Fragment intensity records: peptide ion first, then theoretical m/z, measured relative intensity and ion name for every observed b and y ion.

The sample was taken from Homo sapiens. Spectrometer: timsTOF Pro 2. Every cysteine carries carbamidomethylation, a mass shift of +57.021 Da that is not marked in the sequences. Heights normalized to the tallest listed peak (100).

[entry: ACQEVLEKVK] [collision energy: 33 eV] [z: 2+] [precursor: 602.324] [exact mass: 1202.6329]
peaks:
Mz 232.075 Int 76 = b2+
Mz 374.276 Int 74 = y3+
Mz 503.319 Int 85 = y4+
Mz 588.245 Int 42 = b5+
Mz 616.403 Int 100 = y5+
Mz 715.471 Int 55 = y6+
Mz 844.514 Int 58 = y7+
Mz 972.572 Int 66 = y8+
Mz 1057.535 Int 64 = b9+

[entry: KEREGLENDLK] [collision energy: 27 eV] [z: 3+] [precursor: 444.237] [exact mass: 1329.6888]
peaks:
Mz 260.197 Int 84 = y2+
Mz 421.722 Int 70 = b7++
Mz 478.743 Int 90 = b8++
Mz 489.267 Int 51 = y4+
Mz 536.257 Int 84 = b9++
Mz 537.283 Int 68 = y9++
Mz 592.799 Int 93 = b10++
Mz 600.310 Int 21 = b5+
Mz 601.804 Int 100 = y10++
Mz 618.309 Int 35 = y5+
Mz 713.394 Int 40 = b6+
Mz 731.393 Int 70 = y6+
Mz 788.415 Int 73 = y7+
Mz 842.437 Int 37 = b7+
Mz 1071.506 Int 70 = b9+

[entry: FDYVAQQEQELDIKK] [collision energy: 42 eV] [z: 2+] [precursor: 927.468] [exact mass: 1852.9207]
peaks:
Mz 388.292 Int 76 = y3+
Mz 426.166 Int 76 = b3+
Mz 503.319 Int 57 = y4+
Mz 525.234 Int 8 = b4+
Mz 596.271 Int 66 = b5+
Mz 724.330 Int 45 = b6+
Mz 873.504 Int 100 = y7+
Mz 1002.547 Int 50 = y8+
Mz 1130.605 Int 32 = y9+
Mz 1238.532 Int 37 = b10+
Mz 1258.664 Int 40 = y10+
Mz 1329.701 Int 27 = y11+